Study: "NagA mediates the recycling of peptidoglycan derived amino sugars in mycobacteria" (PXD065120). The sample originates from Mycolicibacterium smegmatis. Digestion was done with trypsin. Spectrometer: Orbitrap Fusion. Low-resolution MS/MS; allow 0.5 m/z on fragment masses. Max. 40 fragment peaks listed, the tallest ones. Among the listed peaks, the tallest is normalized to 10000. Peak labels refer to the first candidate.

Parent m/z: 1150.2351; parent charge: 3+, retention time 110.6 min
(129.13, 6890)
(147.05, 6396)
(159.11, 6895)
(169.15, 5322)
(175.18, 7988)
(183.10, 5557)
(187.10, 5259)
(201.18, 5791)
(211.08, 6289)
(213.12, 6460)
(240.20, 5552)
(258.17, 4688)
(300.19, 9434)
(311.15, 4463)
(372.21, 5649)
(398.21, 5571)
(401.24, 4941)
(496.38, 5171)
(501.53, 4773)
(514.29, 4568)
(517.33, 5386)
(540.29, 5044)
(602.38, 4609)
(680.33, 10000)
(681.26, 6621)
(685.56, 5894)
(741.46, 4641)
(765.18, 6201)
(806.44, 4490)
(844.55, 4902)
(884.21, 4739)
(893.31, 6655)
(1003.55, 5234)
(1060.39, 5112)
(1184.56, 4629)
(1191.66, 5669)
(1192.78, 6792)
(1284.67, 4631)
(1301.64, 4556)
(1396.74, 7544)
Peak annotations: y1 147.05 | Imm-W 159.11 | b2-H2O 211.08 | a3 258.17 | b4 401.24 | y4 517.33 | y5 680.33 | y17²⁺ 884.21 | y7 893.31 | y11 1191.66 | b12 1301.64
Proposed peptide: VEGDTSVENWLAPIVADGEAGFGGALNVYELQK (confidence 0.90)
Calculated mass: 3447.6834 Da
Mass error: +0.0 ppm
Bonds covered: 8 of 32
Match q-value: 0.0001
Protein: Isocitrate lyase (icl, I7G4E1)
Taxon: Mycolicibacterium smegmatis
Stretches of unproven order: V1-D4, T5-A12, P13-A16, D17-F22, G23-L26, N27-V28, E30-Q32